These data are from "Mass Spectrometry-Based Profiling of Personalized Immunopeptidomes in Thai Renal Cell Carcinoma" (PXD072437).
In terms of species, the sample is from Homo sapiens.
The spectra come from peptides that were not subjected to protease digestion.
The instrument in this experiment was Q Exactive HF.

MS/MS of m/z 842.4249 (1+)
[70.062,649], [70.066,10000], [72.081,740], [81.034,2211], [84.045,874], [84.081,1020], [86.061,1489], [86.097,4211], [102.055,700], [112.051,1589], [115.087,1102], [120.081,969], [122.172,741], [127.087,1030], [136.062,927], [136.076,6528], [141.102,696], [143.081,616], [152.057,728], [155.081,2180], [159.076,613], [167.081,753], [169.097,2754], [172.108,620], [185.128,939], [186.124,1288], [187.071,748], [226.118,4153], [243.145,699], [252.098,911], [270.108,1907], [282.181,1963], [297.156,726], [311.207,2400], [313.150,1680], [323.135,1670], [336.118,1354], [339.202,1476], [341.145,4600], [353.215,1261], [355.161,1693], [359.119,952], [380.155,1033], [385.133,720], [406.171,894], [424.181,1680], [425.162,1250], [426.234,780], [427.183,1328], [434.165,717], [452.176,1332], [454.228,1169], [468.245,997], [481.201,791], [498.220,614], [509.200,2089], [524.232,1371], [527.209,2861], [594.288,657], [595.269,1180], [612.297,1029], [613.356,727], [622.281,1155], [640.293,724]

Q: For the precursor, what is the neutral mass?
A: 841.418 Da = 1 × (m/z − 1.00728).

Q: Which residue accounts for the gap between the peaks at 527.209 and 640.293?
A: That is a gap of 113.084, so it matches leucine or isoleucine (L/I) (residue mass 113.084).

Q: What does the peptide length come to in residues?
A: Length: 9 residues.

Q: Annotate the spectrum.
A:
m/z 70.066: P immonium
m/z 84.045: E-H2O immonium
m/z 86.097: L/I immonium
m/z 102.055: E immonium
m/z 159.076: a2
m/z 185.128: y2-H2O
m/z 187.071: b2
m/z 226.118: int GPA
m/z 270.108: int DGP
m/z 282.181: int PAI
m/z 339.202: int GPAI
m/z 341.145: int DGPA
m/z 353.215: int PAIA
m/z 359.119: b4
m/z 509.200: b6-H2O
m/z 527.209: b6
m/z 612.297: a7
m/z 622.281: b7-H2O
m/z 640.293: b7

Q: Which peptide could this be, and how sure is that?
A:
1. GEDGPAIAI | very strong

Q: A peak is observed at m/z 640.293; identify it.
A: m/z 640.293 is assigned as b7, that is, the first 7 residues (GEDGPAI), charge 1+.